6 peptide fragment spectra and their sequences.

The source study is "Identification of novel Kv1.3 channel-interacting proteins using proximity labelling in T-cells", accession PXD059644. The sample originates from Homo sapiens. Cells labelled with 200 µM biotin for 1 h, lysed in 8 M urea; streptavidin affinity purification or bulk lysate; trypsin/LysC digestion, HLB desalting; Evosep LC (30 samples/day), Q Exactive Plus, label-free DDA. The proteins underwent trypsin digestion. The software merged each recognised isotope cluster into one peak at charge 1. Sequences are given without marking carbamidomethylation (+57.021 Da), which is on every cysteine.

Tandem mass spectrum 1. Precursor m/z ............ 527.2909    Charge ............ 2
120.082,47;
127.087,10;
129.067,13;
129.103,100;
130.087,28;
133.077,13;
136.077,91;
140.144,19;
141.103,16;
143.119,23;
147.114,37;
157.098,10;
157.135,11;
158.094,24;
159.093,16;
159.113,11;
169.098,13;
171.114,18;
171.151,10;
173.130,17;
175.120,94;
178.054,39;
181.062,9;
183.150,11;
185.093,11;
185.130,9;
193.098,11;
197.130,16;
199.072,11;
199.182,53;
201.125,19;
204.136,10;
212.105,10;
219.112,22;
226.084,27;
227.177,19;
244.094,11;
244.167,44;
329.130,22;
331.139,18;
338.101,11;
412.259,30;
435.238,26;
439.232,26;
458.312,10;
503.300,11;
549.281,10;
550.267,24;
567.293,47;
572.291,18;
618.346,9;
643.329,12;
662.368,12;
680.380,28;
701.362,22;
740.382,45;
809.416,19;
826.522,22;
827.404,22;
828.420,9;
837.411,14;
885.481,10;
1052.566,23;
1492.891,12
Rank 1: LLSPACPAPK - 99%
PTMs: only the fixed ones
Precursor mass error: -1.5 ppm
Share of listed intensity explained: 28%
Protein's organism: Homo sapiens
Ion assignments: 129.103 is y1-18 | 130.087 is y1-17 | 147.114 is y1 | 199.182 is a2 | 227.177 is b2 | 244.167 is y2 | 329.130 is internal PAC | 412.259 is y4 | 572.291 is y5 | 643.329 is y6 | 740.382 is y7

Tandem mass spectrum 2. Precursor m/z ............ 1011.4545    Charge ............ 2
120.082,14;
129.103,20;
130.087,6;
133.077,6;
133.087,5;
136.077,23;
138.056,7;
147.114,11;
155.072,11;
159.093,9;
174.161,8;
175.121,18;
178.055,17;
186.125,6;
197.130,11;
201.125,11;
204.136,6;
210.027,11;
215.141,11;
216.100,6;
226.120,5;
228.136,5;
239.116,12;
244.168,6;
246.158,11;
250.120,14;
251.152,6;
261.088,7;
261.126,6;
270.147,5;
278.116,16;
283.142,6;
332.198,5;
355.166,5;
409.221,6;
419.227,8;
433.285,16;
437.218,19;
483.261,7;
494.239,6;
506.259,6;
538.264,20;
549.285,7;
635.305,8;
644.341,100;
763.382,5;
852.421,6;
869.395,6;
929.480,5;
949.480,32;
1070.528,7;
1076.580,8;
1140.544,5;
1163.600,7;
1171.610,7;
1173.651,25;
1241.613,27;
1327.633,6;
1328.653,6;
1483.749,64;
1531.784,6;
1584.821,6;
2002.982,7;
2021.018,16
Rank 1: NIHTEEKPYKCEECGK - 90%
PTMs: only the fixed ones
Precursor mass error: -1.9 ppm
Share of listed intensity explained: 15%
Protein's organism: Homo sapiens
Ion assignments: 129.103 is y1-18 | 130.087 is y1-17 | 136.077 is imm. Y | 147.114 is y1 | 186.125 is y2-18 | 204.136 is y2 | 228.136 is b2 | 852.421 is b7 | 949.480 is b8

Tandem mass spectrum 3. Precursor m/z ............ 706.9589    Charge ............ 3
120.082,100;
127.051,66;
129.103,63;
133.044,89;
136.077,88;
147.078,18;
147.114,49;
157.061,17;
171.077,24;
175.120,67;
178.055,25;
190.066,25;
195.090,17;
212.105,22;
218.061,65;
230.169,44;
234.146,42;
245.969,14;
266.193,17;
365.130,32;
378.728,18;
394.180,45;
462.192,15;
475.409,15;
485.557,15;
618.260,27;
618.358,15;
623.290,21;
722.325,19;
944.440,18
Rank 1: CGFCNRPGATNTCTQCSK - 90%
PTMs: only the fixed ones
Precursor mass error: +2.3 ppm
Share of listed intensity explained: 51%
Protein's organism: Homo sapiens
Ion assignments: 120.082 is imm. F | 129.103 is y1-18 | 133.044 is a1 | 147.114 is y1 | 190.066 is a2 | 218.061 is b2 | 234.146 is y2 | 365.130 is b3 | 394.180 is y3 | 618.260 is b11^2 | 623.290 is y5

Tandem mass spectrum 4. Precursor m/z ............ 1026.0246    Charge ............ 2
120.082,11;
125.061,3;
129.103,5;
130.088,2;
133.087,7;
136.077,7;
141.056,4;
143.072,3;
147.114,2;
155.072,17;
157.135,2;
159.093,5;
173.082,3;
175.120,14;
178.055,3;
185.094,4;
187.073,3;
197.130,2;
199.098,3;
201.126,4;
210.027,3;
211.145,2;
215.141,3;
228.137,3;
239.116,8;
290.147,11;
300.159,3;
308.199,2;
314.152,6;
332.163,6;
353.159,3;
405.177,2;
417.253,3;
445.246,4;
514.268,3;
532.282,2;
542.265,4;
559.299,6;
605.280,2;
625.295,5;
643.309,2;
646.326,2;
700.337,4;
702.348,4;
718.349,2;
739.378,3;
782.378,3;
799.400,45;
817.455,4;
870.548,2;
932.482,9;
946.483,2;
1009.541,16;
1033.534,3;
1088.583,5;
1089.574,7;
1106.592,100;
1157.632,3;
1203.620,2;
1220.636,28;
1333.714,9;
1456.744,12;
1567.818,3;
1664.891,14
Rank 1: GELSPSFLNPPLPPSIDDR - 99%
PTMs: none
Precursor mass error: -1.2 ppm
Share of listed intensity explained: 67%
Protein's organism: Homo sapiens
Ion assignments: 120.082 is imm. F | 175.120 is y1 | 185.094 is internal SP | 187.073 is b2 | 201.126 is internal LS | 211.145 is internal PL | 228.137 is internal LN | 290.147 is y2 | 300.159 is b3 | 308.199 is internal PPL | 314.152 is internal PSF-18 | 332.163 is internal PSF | 405.177 is y3 | 445.246 is internal PSFL | 700.337 is b7-18 | 702.348 is y6 | 718.349 is b7 | 782.378 is y7-17 | 799.400 is y7 | 1009.541 is y9 | 1088.583 is y10-18 | 1089.574 is y10-17 | 1106.592 is y10 | 1203.620 is y11-17 | 1220.636 is y11 | 1333.714 is y12 | 1567.818 is y14 | 1664.891 is y15

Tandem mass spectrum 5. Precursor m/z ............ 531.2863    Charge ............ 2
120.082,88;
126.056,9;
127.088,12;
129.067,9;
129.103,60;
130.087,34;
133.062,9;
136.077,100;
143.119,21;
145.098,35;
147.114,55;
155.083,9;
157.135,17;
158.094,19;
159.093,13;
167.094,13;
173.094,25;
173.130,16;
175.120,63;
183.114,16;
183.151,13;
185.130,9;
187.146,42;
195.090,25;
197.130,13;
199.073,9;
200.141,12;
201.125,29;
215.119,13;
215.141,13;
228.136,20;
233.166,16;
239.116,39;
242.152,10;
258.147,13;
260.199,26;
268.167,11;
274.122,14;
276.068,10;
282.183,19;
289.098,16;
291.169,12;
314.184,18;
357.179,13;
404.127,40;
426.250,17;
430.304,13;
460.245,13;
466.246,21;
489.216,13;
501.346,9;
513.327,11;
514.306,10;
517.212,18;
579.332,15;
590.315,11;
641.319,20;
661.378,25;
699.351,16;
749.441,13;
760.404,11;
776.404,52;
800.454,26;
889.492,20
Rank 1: ATIDCAGILK - 99%
PTMs: only the fixed ones
Precursor mass error: -0.6 ppm
Share of listed intensity explained: 31%
Protein's organism: Homo sapiens
Ion assignments: 129.103 is y1-18 | 130.087 is y1-17 | 145.098 is a2 | 147.114 is y1 | 155.083 is b2-18 | 173.094 is b2 | 242.152 is internal AGI | 260.199 is y2 | 268.167 is b3-18 | 289.098 is internal CAG | 404.127 is internal DCAG | 430.304 is y4 | 501.346 is y5 | 661.378 is y6 | 776.404 is y7 | 889.492 is y8

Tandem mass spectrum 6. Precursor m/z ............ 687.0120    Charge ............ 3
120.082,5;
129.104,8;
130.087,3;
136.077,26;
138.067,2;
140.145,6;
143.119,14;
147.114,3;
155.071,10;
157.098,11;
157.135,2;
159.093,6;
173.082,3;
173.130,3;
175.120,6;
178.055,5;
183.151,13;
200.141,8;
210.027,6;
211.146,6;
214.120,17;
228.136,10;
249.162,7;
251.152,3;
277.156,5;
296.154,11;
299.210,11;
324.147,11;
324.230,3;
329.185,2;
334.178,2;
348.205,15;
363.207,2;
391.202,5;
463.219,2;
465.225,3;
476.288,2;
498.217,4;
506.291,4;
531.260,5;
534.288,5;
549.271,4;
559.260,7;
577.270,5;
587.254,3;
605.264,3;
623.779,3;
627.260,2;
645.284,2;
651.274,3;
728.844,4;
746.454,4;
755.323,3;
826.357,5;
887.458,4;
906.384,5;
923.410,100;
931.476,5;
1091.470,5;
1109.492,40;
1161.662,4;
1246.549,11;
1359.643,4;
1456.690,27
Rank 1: VGGIYLPLHWPAQECYR - 99%
PTMs: only the fixed ones
Precursor mass error: -0.2 ppm
Share of listed intensity explained: 71%
Protein's organism: Homo sapiens
Ion assignments: 129.104 is a2 | 136.077 is imm. Y | 157.098 is b2 | 159.093 is imm. W | 175.120 is y1 | 183.151 is internal LP-28 | 211.146 is internal LP | 214.120 is b3 | 228.136 is internal GGI | 249.162 is internal IY-28 | 251.152 is internal LH | 277.156 is internal IY | 296.154 is internal HW-28 | 324.147 is internal HW | 324.230 is internal LPL | 334.178 is internal GIY | 348.205 is internal PLH | 391.202 is internal GGIY | 498.217 is y3 | 534.288 is internal PLHW | 623.779 is y9^2 | 627.260 is y4 | 728.844 is y11^2 | 755.323 is y5 | 826.357 is y6 | 906.384 is y7-17 | 923.410 is y7 | 1109.492 is y8 | 1246.549 is y9 | 1359.643 is y10 | 1456.690 is y11